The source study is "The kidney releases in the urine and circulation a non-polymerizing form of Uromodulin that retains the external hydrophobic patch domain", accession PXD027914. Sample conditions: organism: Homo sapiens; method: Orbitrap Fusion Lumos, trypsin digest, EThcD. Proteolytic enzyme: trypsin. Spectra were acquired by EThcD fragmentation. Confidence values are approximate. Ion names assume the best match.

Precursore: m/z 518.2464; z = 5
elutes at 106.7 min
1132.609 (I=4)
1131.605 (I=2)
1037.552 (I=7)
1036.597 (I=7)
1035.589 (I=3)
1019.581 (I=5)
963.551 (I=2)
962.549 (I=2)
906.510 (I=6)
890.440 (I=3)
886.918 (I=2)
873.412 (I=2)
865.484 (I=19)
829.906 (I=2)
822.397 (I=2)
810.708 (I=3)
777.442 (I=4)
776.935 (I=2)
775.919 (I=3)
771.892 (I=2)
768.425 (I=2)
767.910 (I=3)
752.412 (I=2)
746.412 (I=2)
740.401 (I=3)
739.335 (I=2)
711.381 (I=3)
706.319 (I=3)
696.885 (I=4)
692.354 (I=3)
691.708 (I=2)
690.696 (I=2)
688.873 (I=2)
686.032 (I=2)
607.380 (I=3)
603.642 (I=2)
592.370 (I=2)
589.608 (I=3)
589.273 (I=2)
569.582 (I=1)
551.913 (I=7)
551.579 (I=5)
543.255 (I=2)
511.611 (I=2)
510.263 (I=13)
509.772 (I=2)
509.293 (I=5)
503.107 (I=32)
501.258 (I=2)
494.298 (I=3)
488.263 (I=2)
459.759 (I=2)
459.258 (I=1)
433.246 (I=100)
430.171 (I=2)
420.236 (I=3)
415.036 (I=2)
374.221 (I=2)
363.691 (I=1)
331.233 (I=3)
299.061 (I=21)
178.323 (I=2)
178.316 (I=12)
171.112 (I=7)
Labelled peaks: y(13)³⁺ 551.579 | y(14)³⁺ +L 589.273 | y(17)³⁺ +FGF 706.319 | b(7) 822.397 | c(3) +KPM 374.221 | c(4) +N 488.263 | c(6) +FG 692.354 | c(13)²⁺ 771.892 | c(15)²⁺ +DD 886.918 | c(20)³⁺ 810.708 | y(13)³⁺ 13C 551.913 | y(14)³⁺ 13C 589.608
Match: KPMNFGFLDFTNLDDRGHFC(cam)R
Probability correct: 90%
Theoretical neutral mass: 2586.1896 Da
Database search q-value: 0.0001
Precursor neutral mass: 2586.196 Da
Residues the ladder does not order: K1-M3, F5-G6, D9-L13, R16-C20